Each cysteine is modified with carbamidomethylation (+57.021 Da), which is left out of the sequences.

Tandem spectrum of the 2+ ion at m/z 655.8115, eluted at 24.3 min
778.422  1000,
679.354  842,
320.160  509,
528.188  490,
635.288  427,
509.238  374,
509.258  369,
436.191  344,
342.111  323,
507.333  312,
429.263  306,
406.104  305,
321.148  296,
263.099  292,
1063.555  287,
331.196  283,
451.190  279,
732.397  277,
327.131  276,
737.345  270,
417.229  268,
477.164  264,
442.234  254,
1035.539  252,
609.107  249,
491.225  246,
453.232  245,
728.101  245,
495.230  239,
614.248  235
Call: QM(ox)QEVAVGNYR (0.90)
Molecular formula: C54H87N17O19S
Calculated monoisotopic mass: 1309.6085 Da
Backbone bonds with an ion: 4 of 10
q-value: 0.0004
Precursor neutral mass: 1309.608 Da
Order not fixed by the main ion series: Q1-M2, Q3-E4, A6-V7, G8-R11
What each peak is:
- 509.238: y4
- 679.354: y6
- 778.422: y7
- 1035.539: y9
- 509.258: y9-H2O 2+

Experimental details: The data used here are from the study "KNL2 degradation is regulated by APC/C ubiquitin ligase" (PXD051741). The sample material stems from Arabidopsis thaliana. Sample conditions: extract: IgG bead affinity purification, in-gel tryptic digest. The enzyme used for digestion was trypsin. Instrument for these spectra: maXis.